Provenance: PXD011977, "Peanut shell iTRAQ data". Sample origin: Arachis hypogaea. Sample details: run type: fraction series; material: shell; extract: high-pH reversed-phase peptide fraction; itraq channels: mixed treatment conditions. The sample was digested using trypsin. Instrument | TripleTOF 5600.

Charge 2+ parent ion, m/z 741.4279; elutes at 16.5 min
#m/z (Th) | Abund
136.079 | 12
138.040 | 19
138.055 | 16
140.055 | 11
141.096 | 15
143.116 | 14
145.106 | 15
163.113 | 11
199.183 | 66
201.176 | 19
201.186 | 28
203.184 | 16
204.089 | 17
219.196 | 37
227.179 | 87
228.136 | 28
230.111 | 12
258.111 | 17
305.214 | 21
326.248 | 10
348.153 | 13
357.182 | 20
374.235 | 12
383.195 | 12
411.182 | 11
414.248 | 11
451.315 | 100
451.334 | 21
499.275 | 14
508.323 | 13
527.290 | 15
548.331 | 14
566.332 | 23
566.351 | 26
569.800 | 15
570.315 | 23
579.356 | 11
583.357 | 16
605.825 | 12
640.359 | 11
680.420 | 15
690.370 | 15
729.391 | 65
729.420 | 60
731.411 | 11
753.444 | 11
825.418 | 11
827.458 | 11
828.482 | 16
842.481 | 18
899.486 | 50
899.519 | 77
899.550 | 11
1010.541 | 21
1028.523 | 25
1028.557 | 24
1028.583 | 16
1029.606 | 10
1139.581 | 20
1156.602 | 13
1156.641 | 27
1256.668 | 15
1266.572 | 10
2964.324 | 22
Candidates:
- ILVQEGIYDK(+304.21) (almost certain)
PTMs: an iTRAQ 8-plex tag on K10
Elemental formula: C61[13C]7H112N15[15N]O20
Mass error: -2.1 ppm
Share of listed intensity explained: 49%
Taxon: Arachis hypogaea
Neutral mass: 1480.841 Da
Assignments:
451.315 y1+
566.351 y2+
729.420 y3+
842.481 y4+
899.519 y5+
1028.557 y6+
1156.602 y7+
227.179 b2+
326.248 b3+
640.359 b6+
753.444 b7+
548.331 y2-H2O+
1010.541 y6-H2O+
1139.581 y7-NH3+
569.800 y7-H2O++
899.486 b8-NH3+
199.183 a2+
228.136 internal VQ
230.111 internal QE-CO
258.111 internal QE
305.214 tag ion